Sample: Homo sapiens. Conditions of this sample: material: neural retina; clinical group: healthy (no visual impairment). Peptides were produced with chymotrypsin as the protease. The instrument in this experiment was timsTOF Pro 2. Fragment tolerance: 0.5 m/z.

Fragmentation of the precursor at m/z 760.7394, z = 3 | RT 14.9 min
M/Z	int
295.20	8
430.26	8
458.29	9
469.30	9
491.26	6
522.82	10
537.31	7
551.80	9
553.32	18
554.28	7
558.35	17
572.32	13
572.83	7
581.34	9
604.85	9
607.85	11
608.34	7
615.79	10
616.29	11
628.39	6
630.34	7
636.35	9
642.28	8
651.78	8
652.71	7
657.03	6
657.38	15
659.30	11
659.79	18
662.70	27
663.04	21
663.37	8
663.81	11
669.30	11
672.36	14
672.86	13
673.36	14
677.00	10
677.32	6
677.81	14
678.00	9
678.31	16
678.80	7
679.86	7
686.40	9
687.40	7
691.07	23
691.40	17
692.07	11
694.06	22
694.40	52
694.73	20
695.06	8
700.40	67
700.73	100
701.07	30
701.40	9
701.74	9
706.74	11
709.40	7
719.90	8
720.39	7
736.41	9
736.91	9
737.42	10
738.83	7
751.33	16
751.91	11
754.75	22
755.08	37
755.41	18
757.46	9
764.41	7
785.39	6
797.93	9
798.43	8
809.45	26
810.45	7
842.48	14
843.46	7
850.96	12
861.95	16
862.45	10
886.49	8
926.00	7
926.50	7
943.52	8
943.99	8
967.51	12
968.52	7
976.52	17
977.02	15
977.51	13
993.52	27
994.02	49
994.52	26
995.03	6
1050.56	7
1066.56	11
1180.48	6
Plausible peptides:
1) AEKTKQGVTEAAEKTKEGVLY (prob. 99%)
Intensity explained: 37%
Bonds covered: 16 of 20
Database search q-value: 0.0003
From protein: Beta-synuclein (SNCB, Q16143)
Position in protein: 19-39
Measured neutral mass: 2279.196 Da
Cleavage: one end was not made by the enzyme
Order not fixed by the main ion series: A1-E2, G7-V8, T15-K16, E17-G18
Annotation:
295.20	y2
430.26	b4
558.35	b5
572.32	b11++
604.85	y11++
607.85	b12++
669.30	y12++ or b6-NH3
672.36	b13++
686.40	b6
691.40	y6-NH3
694.40	y19+++
700.73	b20+++
719.90	y13++
736.41	b14++
755.08	p-H2O+++
797.93	y15++
809.45	y7
810.45	y7 13C
842.48	b8
843.46	b8 13C
850.96	b16++
861.95	y16++
926.00	y17++
943.52	b9
943.99	b18++
976.52	y18++
994.02	b19++
1066.56	y9